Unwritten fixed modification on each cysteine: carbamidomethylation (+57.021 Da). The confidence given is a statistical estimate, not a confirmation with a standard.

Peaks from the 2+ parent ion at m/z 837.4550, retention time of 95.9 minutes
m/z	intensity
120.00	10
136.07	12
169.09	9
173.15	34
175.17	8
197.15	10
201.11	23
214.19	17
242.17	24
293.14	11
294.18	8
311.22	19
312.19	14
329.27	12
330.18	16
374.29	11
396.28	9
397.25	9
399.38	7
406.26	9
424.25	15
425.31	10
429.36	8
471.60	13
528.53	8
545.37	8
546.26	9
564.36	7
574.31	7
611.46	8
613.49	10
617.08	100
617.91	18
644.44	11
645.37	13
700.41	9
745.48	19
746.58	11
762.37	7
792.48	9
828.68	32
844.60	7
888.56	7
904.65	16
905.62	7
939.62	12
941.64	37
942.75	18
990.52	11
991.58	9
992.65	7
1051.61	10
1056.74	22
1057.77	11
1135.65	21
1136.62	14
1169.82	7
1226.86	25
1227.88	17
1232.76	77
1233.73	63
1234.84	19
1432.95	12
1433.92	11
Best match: QLSLPPVFFVGDAAGR, 0.99
PTMs: none
Molecular formula: C78H120N20O21
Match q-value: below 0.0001
Protein: Polynucleotide kinase 3 phosphatase (TGME49_208320, S8FC50)
Peak labels:
| m/z | ion |
|---|---|
| 120.00 | imm. F |
| 175.17 | y1 |
| 214.19 | a2 or y2-H2O |
| 242.17 | b2 |
| 311.22 | b3-H2O |
| 329.27 | b3 |
| 374.29 | y4 |
| 424.25 | b4-H2O |
| 528.53 | y6-H2O |
| 546.26 | y6 |
| 617.08 | y12^2+ |
| 645.37 | y7 |
| 792.48 | y8 |
| 828.68 | precursor-H2O^2+ |
| 939.62 | y9 |
| 1135.65 | y11 |
| 1136.62 | y11 isotope |
| 1232.76 | y12 |
| 1233.73 | y12 isotope |
| 1432.95 | y14 |
| 1433.92 | y14 isotope |

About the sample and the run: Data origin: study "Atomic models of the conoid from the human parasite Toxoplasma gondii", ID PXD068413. The biological material was derived from Toxoplasma gondii. The proteins had been digested by trypsin. The measurements were made on Orbitrap Eclipse. Expect fragment mass errors of up to 0.5 m/z.